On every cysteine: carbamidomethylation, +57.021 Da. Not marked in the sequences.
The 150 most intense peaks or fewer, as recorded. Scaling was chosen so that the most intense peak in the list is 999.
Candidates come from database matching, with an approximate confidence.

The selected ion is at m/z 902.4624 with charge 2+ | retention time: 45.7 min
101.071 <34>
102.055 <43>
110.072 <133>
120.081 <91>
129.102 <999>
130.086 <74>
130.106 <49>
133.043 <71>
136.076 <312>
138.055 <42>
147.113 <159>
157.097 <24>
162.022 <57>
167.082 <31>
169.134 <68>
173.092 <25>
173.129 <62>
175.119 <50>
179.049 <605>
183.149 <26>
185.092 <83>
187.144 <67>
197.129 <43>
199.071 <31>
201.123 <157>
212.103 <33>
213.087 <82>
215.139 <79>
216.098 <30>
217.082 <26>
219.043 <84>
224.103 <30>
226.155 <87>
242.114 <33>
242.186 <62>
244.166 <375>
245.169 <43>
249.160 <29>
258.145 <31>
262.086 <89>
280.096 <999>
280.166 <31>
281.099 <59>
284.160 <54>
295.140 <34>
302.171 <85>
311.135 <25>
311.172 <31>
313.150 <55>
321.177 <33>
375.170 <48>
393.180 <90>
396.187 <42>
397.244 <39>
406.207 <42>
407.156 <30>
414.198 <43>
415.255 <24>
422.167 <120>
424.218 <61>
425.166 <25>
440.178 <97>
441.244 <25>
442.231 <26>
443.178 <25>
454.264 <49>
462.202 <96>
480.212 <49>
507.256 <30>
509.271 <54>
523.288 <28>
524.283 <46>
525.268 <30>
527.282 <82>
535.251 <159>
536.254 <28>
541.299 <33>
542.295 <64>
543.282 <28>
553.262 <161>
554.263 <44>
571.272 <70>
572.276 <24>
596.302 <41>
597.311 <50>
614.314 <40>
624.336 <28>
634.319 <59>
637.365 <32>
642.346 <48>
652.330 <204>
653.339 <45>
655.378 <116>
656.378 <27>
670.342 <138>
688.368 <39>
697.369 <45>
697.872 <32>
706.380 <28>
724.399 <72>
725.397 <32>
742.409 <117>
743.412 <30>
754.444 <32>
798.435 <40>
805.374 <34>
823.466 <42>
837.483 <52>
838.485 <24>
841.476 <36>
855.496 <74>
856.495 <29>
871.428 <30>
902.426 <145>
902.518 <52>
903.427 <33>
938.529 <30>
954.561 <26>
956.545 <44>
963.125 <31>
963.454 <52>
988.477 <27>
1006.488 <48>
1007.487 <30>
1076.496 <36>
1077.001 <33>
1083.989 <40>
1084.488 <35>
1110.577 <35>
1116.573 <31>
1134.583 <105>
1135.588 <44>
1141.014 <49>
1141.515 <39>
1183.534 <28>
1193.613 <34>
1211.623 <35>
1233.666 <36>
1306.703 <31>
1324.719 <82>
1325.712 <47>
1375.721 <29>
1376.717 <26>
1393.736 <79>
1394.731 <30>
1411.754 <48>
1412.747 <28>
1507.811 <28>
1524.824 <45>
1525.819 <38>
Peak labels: immonium Q (101.07), a1+ (102.06), immonium C(cam) (133.04), y1+ (179.05), b2-H2O+ (199.07), b2+ (217.08), int. SGP-H2O (224.10), int. SGP (242.11), y2-H2O+ (262.09), y2+ (280.10), y2+ 13C (281.10), int. TLS-H2O (284.16), int. PSQ-H2O (295.14), int. TLS (302.17), int. PSQ (313.15), y3-H2O+ (375.17), y3+ (393.18), int. PSLV (397.24), int. PSQT (414.20), int. TLSL (415.26), b5-H2O+ (440.18), int. KPSQ (441.24), y4-H2O+ (462.20), y4+ (480.21), int. PSQTL (527.28), b6-H2O+ (553.26), b6-H2O+ 13C (554.26), b6+ (571.27), b6+ 13C (572.28), b12-H2O++ (597.31), int. PSQTLS (614.31), a7+ (642.35), b7-H2O+ (652.33), b7-H2O+ 13C (653.34), b7+ (670.34), b14-H2O++ (697.37), b14-H2O++ 13C (697.87), b14++ (706.38), b8+ (798.44), y7-NH3+ (805.37), y9-H2O+ (988.48), y9+ (1006.49), y9+ 13C (1007.49), b11+ (1110.58), y10-H2O+ (1116.57), y10+ (1134.58), y10+ 13C (1135.59), b12-H2O+ (1193.61), b12+ (1211.62), b13-H2O+ (1306.70), b13+ (1324.72), b13+ 13C (1325.71), b14-H2O+ (1393.74), b14-H2O+ 13C (1394.73), b14+ (1411.75), b14+ 13C (1412.75), b15-NH3+ (1507.81), b15+ (1524.82), b15+ 13C (1525.82)
Candidate sequences: {"ESGPSLVKPSQTLSLTC": "near certain, 99%"}
Mass error: +1.0 ppm
Intensity explained: 43%
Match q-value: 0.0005

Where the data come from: The peptides result from digestion with trypsin. The instrument used was Q Exactive HF-X.